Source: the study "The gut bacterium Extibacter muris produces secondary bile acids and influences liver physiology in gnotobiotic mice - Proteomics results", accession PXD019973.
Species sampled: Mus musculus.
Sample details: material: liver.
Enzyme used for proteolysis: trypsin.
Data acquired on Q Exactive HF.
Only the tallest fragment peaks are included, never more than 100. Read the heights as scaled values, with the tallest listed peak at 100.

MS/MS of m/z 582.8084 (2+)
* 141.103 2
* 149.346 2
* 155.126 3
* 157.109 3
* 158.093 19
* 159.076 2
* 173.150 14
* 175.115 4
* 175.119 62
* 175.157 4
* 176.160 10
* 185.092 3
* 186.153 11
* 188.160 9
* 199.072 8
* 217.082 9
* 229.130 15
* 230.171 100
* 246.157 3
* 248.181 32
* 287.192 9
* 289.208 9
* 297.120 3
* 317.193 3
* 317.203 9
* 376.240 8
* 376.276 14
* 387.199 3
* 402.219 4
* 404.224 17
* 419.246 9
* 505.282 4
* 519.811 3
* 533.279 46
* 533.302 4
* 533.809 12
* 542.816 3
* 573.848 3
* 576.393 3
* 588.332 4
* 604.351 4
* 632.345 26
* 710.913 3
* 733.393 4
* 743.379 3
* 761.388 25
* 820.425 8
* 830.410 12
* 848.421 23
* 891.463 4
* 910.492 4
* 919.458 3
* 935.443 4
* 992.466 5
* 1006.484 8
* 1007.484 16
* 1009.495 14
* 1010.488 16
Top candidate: [TMT6plex]-SSEVESAAR (confidence 99%)
PTMs: a TMT 6/10/11-plex tag on the N-terminus | Formula: C44[13C]4H82N13[15N]O19 | Calculated monoisotopic mass: 1163.5985 Da | Share of listed intensity explained: 65% | Backbone bonds with an ion: 7 of 8 | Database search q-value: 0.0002 | Taxon: Mus musculus | Measured neutral mass: 1163.602 Da
Peak assignments:
* 157.109 = y1-H2O
* 158.093 = y1-NH3
* 159.076 = int(SA)
* 175.119 = y1
* 199.072 = int(SE-H2O)
* 217.082 = int(SE)
* 229.130 = y2-NH3
* 230.171 = cleaved tag
* 246.157 = y2
* 289.208 = a1
* 317.193 = y3
* 317.203 = b1
* 376.240 = a2
* 387.199 = y4-NH3
* 404.224 = y4
* 505.282 = a3
* 533.279 = b3
* 604.351 = a4
* 632.345 = b4
* 733.393 = a5
* 743.379 = b5-H2O
* 761.388 = b5
* 820.425 = a6
* 830.410 = b6-H2O
* 848.421 = b6
* 891.463 = a7
* 919.458 = b7